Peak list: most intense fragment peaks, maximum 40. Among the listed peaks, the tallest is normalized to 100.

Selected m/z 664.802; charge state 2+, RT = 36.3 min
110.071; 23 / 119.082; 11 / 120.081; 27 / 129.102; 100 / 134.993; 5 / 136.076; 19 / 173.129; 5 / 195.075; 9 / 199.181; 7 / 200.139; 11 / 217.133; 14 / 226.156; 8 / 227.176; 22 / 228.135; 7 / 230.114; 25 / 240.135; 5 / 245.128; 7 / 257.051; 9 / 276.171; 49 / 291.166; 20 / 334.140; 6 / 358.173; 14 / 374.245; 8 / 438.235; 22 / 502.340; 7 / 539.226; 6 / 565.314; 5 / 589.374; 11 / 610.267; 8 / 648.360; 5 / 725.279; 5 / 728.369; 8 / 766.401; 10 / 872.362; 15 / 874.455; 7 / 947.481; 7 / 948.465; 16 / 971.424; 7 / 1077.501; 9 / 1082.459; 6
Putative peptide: TQQVFDAKNM(ox)M (confidence 0.90); TQQVFDAKNMM(ox) (confidence 0.10)
Too few site-determining ions to place the modification firmly.
Mods: oxidation on M10
Calculated mass: 1327.5901 Da
Backbone bonds with an ion: 5 of 10
From protein: Tubulin beta chain (TUBB, P07437)
Taxon: Homo sapiens
Measured neutral mass: 1327.589 Da
Order taken from the database: T1-Q2, F5-D6, K8-M11
Identified fragments for the first candidate:
- imm(F), 120.081
- b2+, 230.114
- b3+, 358.173
- y4+, 539.226
- y5+, 610.267
- y7+, 872.362
- y8+, 971.424
- y9-NH3+, 1082.459

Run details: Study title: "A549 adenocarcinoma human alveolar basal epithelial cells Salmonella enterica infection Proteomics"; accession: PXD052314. Organisms in this study: Escherichia coli and Homo sapiens. Sample details: strain: A549; material: cells. The experiment did not involve protease digestion of the sample. Acquired on Orbitrap Exploris 480 with HCD.